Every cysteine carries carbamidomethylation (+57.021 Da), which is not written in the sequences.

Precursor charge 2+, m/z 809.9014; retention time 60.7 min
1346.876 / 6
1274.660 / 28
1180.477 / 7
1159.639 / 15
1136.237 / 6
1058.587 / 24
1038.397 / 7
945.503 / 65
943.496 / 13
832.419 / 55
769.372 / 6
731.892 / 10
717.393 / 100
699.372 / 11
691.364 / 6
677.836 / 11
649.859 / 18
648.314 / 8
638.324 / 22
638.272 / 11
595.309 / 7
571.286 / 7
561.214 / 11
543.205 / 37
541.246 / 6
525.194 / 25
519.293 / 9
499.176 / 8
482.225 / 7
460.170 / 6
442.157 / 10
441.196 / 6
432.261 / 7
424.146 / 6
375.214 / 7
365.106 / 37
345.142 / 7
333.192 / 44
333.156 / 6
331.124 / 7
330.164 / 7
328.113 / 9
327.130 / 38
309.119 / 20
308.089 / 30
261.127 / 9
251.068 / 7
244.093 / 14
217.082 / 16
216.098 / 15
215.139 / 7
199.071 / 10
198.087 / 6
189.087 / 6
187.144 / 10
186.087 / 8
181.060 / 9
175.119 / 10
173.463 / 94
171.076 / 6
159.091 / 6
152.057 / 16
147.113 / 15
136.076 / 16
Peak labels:
y6 717.393
y8 945.503
y7 832.419
y2 333.192
b3-H2O 327.130
b5-H2O 543.205
y11 1274.660
y9 1058.587
b2 217.082
y1 147.113
int. SQ 216.098
y10 1159.639
int. QD 244.093
b5 561.214
b4-H2O 442.157
b2-H2O 199.071
int. TL-CO 187.144
b3-NH3 328.113
y4 519.293
int. TL 215.139
y3 432.261
int. SQD 331.124
int. PTSVW 571.286
int. DTL 330.164
b3 345.142
a2 189.087
b4 460.170
int. SQ-H2O 198.087
imm. W 159.091
b7-H2O 769.372
Sequences that fit:
1. ESQDTLLDPTSVWK: 99%
Chemical formula: C71H111N17O26
Calculated mass: 1617.7886 Da
Share of listed intensity explained: 56%
Bond coverage: 11 of 13
Observed mass: 1617.788 Da
Order taken from the database: E1-S2, P9-T10

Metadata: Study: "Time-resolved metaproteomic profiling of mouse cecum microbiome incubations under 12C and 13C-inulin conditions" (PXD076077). Peptides were produced with trypsin as the protease. The peptide ions were fragmented by HCD; the mass spectrometer was Orbitrap Fusion.